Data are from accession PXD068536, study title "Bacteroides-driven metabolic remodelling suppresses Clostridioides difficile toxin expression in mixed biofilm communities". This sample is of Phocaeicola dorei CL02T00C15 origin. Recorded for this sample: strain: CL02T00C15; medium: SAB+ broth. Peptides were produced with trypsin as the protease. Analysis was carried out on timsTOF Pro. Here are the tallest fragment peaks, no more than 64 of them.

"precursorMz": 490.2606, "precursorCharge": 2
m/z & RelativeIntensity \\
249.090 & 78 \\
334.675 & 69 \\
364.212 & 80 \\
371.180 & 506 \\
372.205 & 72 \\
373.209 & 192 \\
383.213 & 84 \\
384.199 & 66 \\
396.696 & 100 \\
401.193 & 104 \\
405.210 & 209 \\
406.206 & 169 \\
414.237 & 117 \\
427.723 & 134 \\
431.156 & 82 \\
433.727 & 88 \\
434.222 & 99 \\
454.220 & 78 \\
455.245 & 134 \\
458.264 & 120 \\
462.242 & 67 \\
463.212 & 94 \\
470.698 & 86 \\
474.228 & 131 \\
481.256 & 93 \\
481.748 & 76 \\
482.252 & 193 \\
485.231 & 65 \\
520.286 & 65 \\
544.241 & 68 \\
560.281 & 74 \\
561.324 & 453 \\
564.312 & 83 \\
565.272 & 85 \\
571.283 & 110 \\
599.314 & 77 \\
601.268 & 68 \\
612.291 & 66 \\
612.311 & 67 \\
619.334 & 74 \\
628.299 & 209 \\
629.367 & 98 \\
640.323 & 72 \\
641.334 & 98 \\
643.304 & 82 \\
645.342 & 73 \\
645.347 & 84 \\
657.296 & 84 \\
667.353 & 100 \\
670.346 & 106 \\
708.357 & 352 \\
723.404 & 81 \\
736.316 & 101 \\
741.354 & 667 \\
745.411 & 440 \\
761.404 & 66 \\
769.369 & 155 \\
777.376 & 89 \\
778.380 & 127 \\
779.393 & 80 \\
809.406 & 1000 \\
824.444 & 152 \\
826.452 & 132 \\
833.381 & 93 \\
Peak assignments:
561.324  y(5)
708.357  y(6) +M(+15.99)
809.406  y(7) +T
405.210  y(7) 2+
745.411  y(7)-CH4SO
373.209  y(7)-CH4SO 2+
396.696  y(7)-NH3 2+
401.193  b(4)-H2O
601.268  b(6)-H2O
458.264  p-CH4SO 2+
481.256  p-H2O 2+
481.748  p-NH3 2+
Best hit: AVTM(+15.99)AEITK - 90%
Calculated mass: 978.5056 Da
Mass error: +1.1 ppm
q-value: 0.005
Source protein: Elongation factor Ts (tsf, A0A5C6K7X8)
Position in protein: 2-10
Protein's organism: Phocaeicola dorei
Measured neutral mass: 978.507 Da
Order not shown by the fragments: A1-V2, A5-K9